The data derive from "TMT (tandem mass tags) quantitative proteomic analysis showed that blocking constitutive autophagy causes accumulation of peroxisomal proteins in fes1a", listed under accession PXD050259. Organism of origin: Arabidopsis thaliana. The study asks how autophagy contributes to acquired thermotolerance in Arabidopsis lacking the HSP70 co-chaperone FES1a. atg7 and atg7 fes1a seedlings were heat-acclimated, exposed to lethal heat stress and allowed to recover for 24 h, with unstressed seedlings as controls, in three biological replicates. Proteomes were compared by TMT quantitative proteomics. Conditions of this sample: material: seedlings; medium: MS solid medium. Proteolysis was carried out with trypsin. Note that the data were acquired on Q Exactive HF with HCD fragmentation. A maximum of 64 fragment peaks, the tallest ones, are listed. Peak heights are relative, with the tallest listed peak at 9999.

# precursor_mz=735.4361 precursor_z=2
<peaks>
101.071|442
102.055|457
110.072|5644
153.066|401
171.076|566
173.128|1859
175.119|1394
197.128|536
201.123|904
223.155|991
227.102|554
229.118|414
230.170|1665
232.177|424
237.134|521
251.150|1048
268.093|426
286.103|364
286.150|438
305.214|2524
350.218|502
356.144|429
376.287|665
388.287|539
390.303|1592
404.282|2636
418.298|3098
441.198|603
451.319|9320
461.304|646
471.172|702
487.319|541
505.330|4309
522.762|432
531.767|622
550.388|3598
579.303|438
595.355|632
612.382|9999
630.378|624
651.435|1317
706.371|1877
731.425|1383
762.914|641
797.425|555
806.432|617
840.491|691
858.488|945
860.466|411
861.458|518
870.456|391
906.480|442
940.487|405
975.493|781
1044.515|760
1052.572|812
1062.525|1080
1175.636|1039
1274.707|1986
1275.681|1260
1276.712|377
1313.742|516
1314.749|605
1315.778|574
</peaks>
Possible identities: {"(tmtpro)-LPDIDPVLQR": "very likely, 90%"}
Mods: a TMTpro tag on the N-terminus
Monoisotopic mass: 1468.8574 Da
Mass error: +0.2 ppm
Matched intensity: 29%
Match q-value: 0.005
Observed mass: 1468.858 Da
Residues whose order the peaks leave open: P2-D3, I4-D5, P6-Q9
Ion assignments:
y5+ 612.382
b1+ 418.298
whole tag 305.214
a1+ 390.303
y1+ 175.119
b5+ 858.488
y9+ 1052.572
y7+ 840.491
y5-NH3+ 595.355
b3+ 630.378
internal PDID 441.198
imm Q 101.071
y2-NH3+ 286.150
Further peaks fit a co-eluting peptide: (tmtpro)-VTPEEDSLVHISQASLDC(cam)TVK(tmtpro)/4 at m/z 734.89, with y1+ 451.319, b2+ 505.330, y2+ 550.388, y3+ 651.435, b4+ 731.425, b5+ 860.466, b6+ 975.493, b7+ 1062.525